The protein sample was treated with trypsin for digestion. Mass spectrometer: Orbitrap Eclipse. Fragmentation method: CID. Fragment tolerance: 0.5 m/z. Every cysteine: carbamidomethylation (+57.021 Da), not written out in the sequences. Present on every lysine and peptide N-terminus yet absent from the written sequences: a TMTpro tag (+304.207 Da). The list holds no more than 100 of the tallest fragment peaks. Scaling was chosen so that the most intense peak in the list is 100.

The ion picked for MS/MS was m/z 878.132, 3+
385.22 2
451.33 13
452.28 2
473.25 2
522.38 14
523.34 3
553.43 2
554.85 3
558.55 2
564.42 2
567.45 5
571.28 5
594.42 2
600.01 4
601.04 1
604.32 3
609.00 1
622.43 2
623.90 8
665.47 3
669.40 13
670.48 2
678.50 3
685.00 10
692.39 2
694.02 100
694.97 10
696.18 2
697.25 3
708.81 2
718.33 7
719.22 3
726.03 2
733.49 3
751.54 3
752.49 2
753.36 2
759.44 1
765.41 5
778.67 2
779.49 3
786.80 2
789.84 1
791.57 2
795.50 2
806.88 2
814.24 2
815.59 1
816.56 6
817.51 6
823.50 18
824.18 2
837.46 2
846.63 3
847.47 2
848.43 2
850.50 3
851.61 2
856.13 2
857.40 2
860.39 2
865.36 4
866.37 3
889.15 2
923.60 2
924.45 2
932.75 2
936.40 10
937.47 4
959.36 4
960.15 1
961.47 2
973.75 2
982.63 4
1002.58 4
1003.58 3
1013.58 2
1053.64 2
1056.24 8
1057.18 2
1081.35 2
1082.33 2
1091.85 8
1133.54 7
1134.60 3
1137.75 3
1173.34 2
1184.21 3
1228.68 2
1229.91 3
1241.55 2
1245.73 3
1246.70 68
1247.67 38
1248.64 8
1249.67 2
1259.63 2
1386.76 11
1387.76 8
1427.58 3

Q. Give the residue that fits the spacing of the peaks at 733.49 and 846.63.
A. The difference is 113.14, which corresponds to leucine or isoleucine (L/I), residue mass 113.08.

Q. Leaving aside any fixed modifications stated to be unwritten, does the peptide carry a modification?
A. No modification to report.

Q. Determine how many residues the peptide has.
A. Its length is 18 residues.

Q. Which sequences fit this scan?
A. WELLDDGIPGTEGEFFAK - 99%

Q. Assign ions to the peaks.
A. y1 = 451.33 | y2 = 522.38 | y3 = 669.40 | y4 = 816.56 | y5++ = 473.25 | y6 = 1002.58 | y10 = 1386.76 | y10++ = 694.02 | b3 = 733.49 | b4 = 846.63 | b5 = 961.47 | b7 = 1133.54 | b8 = 1246.70 | b11++ = 751.54 | b15++ = 982.63 | b16++ = 1056.24 | b17++ = 1091.85 | y10-H2O++ = 685.00 | y1 13C = 452.28 | y2 13C = 523.34 | y3 13C = 670.48 | y6 13C = 1003.58 | b7 13C = 1134.60 | b8 13C = 1247.67 | y10 13C = 1387.76

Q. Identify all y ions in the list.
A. y1, y2, y3, y4, y5, y6 and y10.

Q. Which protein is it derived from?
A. Protein turtle homolog B (IGSF9B, Q9UPX0), residues 657 to 674.